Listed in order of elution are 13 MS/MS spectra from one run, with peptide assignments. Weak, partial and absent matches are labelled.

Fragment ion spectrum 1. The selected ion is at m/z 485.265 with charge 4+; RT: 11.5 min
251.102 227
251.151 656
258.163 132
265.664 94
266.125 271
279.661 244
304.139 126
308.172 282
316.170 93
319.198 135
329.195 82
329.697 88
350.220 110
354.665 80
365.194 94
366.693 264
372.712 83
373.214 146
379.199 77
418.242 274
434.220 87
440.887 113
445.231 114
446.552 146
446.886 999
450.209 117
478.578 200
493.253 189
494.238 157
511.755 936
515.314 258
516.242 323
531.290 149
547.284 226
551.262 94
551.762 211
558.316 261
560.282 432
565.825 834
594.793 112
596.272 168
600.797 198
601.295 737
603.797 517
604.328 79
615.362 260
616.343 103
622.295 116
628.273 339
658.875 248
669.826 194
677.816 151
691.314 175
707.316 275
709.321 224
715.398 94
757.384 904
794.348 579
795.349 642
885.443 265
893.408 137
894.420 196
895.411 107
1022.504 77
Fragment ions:
319.198: y(3)
515.314: y(5)
258.163: y(5)++
715.398: y(7)
565.825: y(11)++
615.362: y(12)++
658.875: y(13)++
365.194: b(4)
493.253: b(5)
622.295: b(6)
709.321: b(7)
691.314: b(7)-H2O
Candidates, best first:
- VHGAQESVTTK(+14.02)AAEPVTAK [0.35]

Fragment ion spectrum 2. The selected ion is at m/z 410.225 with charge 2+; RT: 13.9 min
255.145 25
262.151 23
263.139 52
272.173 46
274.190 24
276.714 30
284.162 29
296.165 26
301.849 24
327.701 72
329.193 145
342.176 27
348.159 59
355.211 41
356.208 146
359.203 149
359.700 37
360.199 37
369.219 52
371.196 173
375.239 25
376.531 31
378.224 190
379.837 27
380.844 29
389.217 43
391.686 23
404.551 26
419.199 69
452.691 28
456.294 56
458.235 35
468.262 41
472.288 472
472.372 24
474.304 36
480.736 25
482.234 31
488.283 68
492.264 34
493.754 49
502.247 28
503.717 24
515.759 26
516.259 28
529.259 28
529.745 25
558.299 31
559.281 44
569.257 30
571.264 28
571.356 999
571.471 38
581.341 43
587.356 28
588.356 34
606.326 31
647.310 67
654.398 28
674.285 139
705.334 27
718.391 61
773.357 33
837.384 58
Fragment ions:
272.173: y(2)
359.203: y(3)
472.288: y(4)
571.356: y(5)
718.391: y(6)
359.700: y(6)++
348.159: b(3)
255.145: y(2)-NH3
342.176: y(3)-NH3
327.701: y(6)-CH4SO++
284.162: b(3)-CH4SO
378.224: precursor-CH4SO++
456.294: internal-VISR
Candidates, best first:
- TM(+15.99)VISRP [0.99]
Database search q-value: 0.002

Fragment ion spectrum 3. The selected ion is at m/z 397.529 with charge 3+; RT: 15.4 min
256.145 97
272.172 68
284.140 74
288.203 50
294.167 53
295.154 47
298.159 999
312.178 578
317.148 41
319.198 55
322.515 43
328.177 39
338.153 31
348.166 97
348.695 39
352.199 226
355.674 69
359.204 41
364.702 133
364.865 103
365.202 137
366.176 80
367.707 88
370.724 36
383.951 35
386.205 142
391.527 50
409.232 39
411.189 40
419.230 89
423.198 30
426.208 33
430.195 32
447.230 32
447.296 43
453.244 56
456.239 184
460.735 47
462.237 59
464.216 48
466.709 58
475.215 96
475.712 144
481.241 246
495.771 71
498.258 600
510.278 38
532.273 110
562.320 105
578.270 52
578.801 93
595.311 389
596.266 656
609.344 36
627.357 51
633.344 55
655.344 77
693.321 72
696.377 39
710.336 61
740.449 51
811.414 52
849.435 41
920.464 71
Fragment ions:
312.178: y(2)
498.258: y(3)
595.311: y(4)
298.159: y(4)++
710.336: y(5)
355.674: y(5)++
411.189: y(6)++
475.215: y(7)++
317.148: y(7)+++
481.241: b(4)
596.266: b(5)
693.321: b(6)
294.167: y(2)-H2O
295.154: y(2)-NH3
466.709: y(7)-NH3++
352.199: b(3)-H2O
464.216: b(4)-NH3
453.244: a(4)
391.527: precursor-H2O+++
256.145: internal-PW-CO
284.140: internal-PW
Candidates, best first:
- QIQE(-18.01)DPWHR [0.90]
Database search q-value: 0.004

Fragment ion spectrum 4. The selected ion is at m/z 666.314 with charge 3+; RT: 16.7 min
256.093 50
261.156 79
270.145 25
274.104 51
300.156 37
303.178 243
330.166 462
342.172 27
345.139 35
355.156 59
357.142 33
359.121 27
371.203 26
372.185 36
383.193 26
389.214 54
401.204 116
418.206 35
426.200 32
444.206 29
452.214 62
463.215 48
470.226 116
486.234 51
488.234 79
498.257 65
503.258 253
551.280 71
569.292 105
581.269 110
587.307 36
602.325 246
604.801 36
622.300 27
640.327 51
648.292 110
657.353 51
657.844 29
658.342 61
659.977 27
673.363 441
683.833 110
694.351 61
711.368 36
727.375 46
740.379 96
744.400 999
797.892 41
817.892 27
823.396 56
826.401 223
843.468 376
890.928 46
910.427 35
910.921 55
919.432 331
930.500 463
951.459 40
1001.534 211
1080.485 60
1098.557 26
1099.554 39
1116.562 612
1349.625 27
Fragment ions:
303.178: y(2)
418.206: y(3)
581.269: y(4)
694.351: y(5)
823.396: y(6)
951.459: y(7)
1080.485: y(8)
604.801: y(9)++
683.833: y(11)++
740.379: y(12)++
797.892: y(13)++
826.401: y(14)++
890.928: y(15)++
919.432: y(16)++
345.139: b(4)
1349.625: y(11)-NH3
817.892: y(14)-NH3++
910.427: y(16)-H2O++
910.921: y(16)-NH3++
659.977: precursor-H2O+++
359.121: internal-GEGD
Candidates, best first:
- SAGEGDLGTKEQEIYDQR via the M+1 peak [0.99]
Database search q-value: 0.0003

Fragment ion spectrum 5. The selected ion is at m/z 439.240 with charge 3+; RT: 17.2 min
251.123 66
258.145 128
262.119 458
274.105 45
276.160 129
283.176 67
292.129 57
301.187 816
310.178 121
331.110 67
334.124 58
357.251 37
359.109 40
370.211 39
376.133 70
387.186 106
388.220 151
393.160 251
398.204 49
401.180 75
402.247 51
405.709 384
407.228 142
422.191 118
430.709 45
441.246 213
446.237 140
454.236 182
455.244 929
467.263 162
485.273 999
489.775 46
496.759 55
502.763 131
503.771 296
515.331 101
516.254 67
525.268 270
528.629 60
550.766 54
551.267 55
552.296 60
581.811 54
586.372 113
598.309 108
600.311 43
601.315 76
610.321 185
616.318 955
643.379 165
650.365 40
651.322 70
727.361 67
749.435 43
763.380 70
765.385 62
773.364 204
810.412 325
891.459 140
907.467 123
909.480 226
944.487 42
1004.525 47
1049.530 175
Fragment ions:
310.178: y(3)
407.228: y(4)
810.412: b(8)
405.709: b(8)++
909.480: b(9)
455.244: b(9)++
503.771: b(10)++
552.296: b(11)++
446.237: b(9)-H2O++
274.105: internal-TGD
387.186: internal-LTGD
Candidates, best first:
- KHASLTGDVPPPP [0.60]

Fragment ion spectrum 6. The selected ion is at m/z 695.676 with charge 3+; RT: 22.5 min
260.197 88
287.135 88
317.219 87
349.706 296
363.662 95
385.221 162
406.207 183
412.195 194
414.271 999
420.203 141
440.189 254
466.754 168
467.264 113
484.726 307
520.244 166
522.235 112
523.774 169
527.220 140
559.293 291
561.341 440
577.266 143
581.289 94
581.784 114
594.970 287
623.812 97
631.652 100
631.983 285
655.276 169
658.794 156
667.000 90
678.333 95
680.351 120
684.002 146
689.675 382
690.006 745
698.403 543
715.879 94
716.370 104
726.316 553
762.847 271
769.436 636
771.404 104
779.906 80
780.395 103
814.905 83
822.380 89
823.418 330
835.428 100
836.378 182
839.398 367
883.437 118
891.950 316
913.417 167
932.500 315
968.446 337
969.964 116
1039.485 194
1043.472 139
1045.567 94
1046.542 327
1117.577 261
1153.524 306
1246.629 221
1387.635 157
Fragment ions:
260.197: y(2)
317.219: y(3)
414.271: y(4)
561.341: y(5)
698.403: y(6)
349.706: y(6)++
769.436: y(7)
385.221: y(7)++
932.500: y(8)
466.754: y(8)++
1046.542: y(9)
523.774: y(9)++
1117.577: y(10)
559.293: y(10)++
1246.629: y(11)
623.812: y(11)++
680.351: y(12)++
715.879: y(13)++
779.906: y(14)++
823.418: y(15)++
891.950: y(16)++
594.970: y(16)+++
440.189: b(4)
527.220: b(5)
655.276: b(6)
726.316: b(7)
363.662: b(7)++
839.398: b(8)
420.203: b(8)++
968.446: b(9)
484.726: b(9)++
1039.485: b(10)
520.244: b(10)++
1153.524: b(11)
577.266: b(11)++
658.794: b(12)++
1387.635: b(13)
762.847: b(14)++
836.378: b(15)++
913.417: b(17)++
969.964: b(18)++
814.905: y(15)-NH3++
883.437: y(16)-NH3++
822.380: b(8)-NH3
412.195: a(4)
689.675: precursor-H2O+++
690.006: precursor-NH3+++
287.135: internal-SQA
Candidates, best first:
- SSQHSQALEANYAHFPGLK [0.99]
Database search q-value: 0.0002

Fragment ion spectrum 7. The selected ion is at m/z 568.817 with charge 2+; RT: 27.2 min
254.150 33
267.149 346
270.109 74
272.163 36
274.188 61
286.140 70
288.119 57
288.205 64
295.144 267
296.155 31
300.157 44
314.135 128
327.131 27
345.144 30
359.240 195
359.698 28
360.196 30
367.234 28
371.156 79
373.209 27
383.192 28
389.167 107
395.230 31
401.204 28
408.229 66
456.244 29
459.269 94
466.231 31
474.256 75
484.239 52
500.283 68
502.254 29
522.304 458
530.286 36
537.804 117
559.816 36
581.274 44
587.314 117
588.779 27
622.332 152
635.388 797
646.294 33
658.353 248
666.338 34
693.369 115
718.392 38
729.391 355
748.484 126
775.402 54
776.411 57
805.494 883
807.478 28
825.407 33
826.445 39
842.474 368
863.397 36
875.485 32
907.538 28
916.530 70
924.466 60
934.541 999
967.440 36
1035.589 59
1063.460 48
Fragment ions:
288.205: y(2)
359.240: y(3)
522.304: y(4)
635.388: y(5)
748.484: y(6)
805.494: y(7)
934.541: y(8)
1035.589: y(9)
389.167: b(4)
502.254: b(5)
916.530: y(8)-H2O
314.135: b(3)-H2O
371.156: b(4)-H2O
484.239: b(5)-H2O
474.256: a(5)
559.816: precursor-H2O++
270.109: internal-TEG-H2O
288.119: internal-TEG
300.157: internal-EGI
401.204: internal-TEGI
Candidates, best first:
- TTEGILYAIR [0.99]
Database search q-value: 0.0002

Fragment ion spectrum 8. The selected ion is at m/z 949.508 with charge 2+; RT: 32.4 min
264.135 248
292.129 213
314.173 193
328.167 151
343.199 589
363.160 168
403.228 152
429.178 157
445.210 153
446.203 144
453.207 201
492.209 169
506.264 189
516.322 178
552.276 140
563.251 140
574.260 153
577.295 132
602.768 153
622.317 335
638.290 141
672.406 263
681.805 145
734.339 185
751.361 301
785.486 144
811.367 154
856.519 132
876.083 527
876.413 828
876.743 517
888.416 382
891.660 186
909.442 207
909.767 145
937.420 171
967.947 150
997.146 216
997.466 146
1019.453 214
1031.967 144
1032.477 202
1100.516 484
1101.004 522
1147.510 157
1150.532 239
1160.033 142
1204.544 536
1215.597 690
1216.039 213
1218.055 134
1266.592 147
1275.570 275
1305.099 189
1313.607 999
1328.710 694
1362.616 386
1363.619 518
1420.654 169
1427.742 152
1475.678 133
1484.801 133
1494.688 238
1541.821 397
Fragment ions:
403.228: y(3)
516.322: y(4)
672.406: y(6)
785.486: y(7)
856.519: y(8)
1328.710: y(12)
1484.801: y(14)
1541.821: y(15)
453.207: b(5)-H2O
552.276: b(6)-H2O
1266.592: b(13)-NH3
Candidates, best first:
- EVQGGVLDDEALGVIEVR [0.85]
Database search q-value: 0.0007

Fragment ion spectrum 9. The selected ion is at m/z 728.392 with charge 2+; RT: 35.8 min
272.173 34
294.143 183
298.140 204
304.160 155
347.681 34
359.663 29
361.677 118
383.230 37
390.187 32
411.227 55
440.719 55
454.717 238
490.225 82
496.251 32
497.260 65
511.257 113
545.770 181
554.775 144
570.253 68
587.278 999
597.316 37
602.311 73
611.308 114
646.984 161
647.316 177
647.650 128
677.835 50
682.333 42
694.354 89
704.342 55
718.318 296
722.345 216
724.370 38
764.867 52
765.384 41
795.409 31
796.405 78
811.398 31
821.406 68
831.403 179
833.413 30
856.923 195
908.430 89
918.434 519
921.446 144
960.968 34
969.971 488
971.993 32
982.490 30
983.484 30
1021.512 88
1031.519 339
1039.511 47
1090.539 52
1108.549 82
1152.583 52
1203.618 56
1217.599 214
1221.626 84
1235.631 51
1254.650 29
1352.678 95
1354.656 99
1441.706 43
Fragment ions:
796.405: b(7)
982.490: b(8)
1039.511: b(9)
1152.583: b(10)
1021.512: b(9)-H2O
511.257: b(9)-H2O++
1235.631: b(11)-H2O
Candidates, best first:
- FQNVHGIWGLTLA [0.50]

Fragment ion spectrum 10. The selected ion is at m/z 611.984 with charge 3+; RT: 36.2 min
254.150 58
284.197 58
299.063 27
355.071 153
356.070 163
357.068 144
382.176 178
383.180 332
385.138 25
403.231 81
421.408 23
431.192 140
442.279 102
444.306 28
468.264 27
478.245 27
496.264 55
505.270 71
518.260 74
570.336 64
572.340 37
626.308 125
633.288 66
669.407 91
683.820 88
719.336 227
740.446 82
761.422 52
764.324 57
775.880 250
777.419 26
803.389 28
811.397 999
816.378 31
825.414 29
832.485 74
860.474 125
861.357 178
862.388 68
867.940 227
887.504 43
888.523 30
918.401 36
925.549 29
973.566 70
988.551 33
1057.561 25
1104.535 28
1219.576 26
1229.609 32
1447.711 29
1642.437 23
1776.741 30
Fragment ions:
403.231: y(3)
518.260: y(4)
633.288: y(5)
764.324: y(6)
431.192: y(7)++
1229.609: y(11)
683.820: y(12)++
719.336: y(13)++
775.880: y(14)++
811.397: y(15)++
867.940: y(16)++
284.197: b(3)
761.422: b(8)
860.474: b(9)
973.566: b(10)
832.485: a(9)
Candidates, best first:
- VLALADVGVLPMDDVER plus a sodium ion in place of a proton (+21.982 Da), site not determined [0.90]

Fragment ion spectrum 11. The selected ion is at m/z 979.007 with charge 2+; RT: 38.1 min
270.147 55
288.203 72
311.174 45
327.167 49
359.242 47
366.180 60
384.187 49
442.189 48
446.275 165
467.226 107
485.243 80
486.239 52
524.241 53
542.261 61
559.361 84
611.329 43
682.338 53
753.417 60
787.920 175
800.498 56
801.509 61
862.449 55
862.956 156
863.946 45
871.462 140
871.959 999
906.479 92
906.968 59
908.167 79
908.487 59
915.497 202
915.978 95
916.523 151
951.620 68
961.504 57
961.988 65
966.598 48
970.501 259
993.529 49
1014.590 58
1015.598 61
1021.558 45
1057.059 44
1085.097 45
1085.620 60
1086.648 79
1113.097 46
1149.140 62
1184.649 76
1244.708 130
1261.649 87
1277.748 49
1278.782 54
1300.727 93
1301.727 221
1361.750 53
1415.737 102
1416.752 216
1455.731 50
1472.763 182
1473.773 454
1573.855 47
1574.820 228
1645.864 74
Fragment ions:
288.203: y(2)
359.242: y(3)
446.275: y(4)
559.361: y(5)
800.498: y(7)
1014.590: y(9)
1085.620: y(10)
1300.727: y(13)
1415.737: y(14)
1472.763: y(15)
871.462: y(18)++
384.187: b(5)
485.243: b(6)
542.261: b(7)
1455.731: y(15)-NH3
862.449: y(18)-H2O++
862.956: y(18)-NH3++
366.180: b(5)-H2O
467.226: b(6)-H2O
524.241: b(7)-H2O
970.501: precursor-NH3++
270.147: internal-PAT
327.167: internal-PATG
1015.598: y(9) M+1
Candidates, best first:
- AGSPATGN(+0.98)GGTAVDQLLSALR [0.60]
- AGSPATGNGGTAVDQ(+0.98)LLSALR [0.30]
The peaks do not settle the modification site.

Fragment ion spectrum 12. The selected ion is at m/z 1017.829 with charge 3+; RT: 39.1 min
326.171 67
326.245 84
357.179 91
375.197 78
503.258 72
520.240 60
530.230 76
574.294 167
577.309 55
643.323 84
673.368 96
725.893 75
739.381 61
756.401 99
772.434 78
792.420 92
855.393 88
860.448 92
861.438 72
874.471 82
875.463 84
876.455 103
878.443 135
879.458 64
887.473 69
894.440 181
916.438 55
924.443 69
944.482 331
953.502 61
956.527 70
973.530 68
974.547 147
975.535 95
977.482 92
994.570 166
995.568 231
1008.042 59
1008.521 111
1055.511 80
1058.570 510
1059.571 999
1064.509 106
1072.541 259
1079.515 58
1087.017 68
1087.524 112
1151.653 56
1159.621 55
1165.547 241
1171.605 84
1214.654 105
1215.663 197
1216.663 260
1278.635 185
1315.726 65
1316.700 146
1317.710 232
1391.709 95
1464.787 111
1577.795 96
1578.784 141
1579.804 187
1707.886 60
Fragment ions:
375.197: y(3)
503.258: y(4)
574.294: y(5)
673.368: y(6)
772.434: y(7)
887.473: y(8)
944.482: y(9)
1072.541: y(10)
1171.605: y(11)
924.443: y(17)++
1087.017: y(20)++
878.443: b(8)
1055.511: y(10)-NH3
577.309: y(11)-H2O++
860.448: b(8)-H2O
326.171: internal-PLD
530.230: internal-PATME
1087.524: y(20)++ M+1
Candidates, best first:
- MTFLSGQIPLDPATMEM(+15.99)VQGDVVAQAER via the M+1 peak [0.45]
- MTFLSGQIPLDPATM(+15.99)EMVQGDVVAQAER via the M+1 peak [0.40]
The peaks do not settle the modification site.

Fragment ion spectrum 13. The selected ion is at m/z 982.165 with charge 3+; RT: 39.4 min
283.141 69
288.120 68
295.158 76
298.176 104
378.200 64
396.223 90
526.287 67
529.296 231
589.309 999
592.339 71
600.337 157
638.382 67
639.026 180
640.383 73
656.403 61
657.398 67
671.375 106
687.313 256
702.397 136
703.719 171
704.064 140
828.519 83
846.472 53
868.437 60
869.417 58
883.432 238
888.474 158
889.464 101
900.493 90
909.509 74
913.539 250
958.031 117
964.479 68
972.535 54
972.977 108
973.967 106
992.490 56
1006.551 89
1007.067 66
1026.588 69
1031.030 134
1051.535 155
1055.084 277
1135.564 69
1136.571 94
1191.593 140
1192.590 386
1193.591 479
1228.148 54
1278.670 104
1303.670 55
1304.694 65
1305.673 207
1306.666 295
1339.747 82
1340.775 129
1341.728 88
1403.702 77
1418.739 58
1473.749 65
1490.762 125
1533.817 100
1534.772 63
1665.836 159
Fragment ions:
589.309: y(5)
295.158: y(5)++
702.397: y(6)
888.474: y(7)
1051.535: y(8)
1665.836: y(14)
1031.030: y(18)++
687.313: b(7)
883.432: b(9)
1278.670: b(13)
283.141: internal-PQG
396.223: internal-PQGL
Candidates, best first:
- GLADC(+57.02)AVPVPQGLPTDTSLYWIPPYGR via the M+1 peak [0.90]
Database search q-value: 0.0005

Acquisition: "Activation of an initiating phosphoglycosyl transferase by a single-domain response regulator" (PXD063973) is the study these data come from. This one is from Myxococcus xanthus DK 1622. For digestion, trypsin was used. Setup: Orbitrap Exploris 480, HCD.